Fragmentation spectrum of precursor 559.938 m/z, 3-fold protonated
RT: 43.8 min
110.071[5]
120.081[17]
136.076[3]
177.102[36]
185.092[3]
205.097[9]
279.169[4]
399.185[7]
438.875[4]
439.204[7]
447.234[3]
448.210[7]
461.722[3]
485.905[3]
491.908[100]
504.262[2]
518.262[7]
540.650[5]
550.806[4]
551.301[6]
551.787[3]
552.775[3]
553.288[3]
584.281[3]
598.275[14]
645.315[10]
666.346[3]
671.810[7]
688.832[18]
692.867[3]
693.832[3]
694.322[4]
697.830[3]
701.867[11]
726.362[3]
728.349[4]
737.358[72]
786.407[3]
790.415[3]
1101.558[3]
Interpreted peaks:
m/z 279.17: y2 +FL
m/z 439.20: y3 +C[+57.0215]
m/z 1101.56: y10
m/z 645.32: y12(2+) +GM
m/z 688.83: y13(2+) +S
m/z 737.36: y14(2+) +P
m/z 491.91: y14(3+)
m/z 205.10: b2 +GF
m/z 728.35: y14-H2O(2+)
m/z 177.10: a2
m/z 185.09: internal PS
m/z 110.07: imm(H)
m/z 120.08: imm(F)
Proposed sequence: GFPSGMGAAGRHLC[+57.0215]FL (good)
Mods: carbamidomethylation on C14
Formula: C74H112N22O19S2
Explained intensity: 70%
Bonds covered: 6 of 15
Neutral mass: 1676.792 Da
Order taken from the database: G1-F2, G5-M6, G7-L13, F15-L16

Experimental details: Recorded for this sample: run type: standard. MS2 fragmentation method: HCD. Source: synthetic peptides.